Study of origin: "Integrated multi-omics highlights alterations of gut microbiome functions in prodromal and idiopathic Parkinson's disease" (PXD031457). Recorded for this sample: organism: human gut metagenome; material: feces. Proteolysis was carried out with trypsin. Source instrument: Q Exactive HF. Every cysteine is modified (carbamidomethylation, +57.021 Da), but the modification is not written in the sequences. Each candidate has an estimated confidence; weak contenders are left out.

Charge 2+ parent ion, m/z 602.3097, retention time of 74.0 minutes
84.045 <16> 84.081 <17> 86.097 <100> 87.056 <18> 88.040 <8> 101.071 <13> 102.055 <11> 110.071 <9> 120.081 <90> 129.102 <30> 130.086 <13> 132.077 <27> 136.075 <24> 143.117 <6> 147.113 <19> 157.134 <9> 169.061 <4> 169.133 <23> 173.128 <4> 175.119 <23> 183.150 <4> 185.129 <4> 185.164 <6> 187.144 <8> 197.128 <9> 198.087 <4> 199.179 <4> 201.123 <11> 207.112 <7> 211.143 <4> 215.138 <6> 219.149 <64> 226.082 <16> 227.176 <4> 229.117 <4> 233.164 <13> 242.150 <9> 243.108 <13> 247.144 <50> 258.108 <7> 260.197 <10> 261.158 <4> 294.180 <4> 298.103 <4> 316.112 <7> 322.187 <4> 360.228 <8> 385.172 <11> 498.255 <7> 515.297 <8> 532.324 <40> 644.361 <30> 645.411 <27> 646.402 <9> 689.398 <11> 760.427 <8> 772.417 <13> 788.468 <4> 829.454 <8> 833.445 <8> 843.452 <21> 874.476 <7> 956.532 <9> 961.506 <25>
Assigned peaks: 175.119 y1 +R, 322.187 y2 +F, 532.324 y4 +PI, 645.411 y5 +L, 760.427 y6 +D, 874.476 y7 +N, 961.506 y8 +S, 243.108 b2 +NQ, 515.297 y4-NH3, 226.082 b2-NH3, 87.056 a1, 84.045 Imm-Q-NH3, 86.097 Imm-L/I, 88.040 Imm-D, 101.071 Imm-Q, 120.081 Imm-F
Leading candidate: NQSNDLPIFR - 0.99
Formula: C52H82N16O17; Error: +0.4 ppm; Share of listed intensity explained: 42%; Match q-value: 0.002; Precursor neutral mass: 1202.605 Da; Order taken from the database: N1-Q2, P7-I8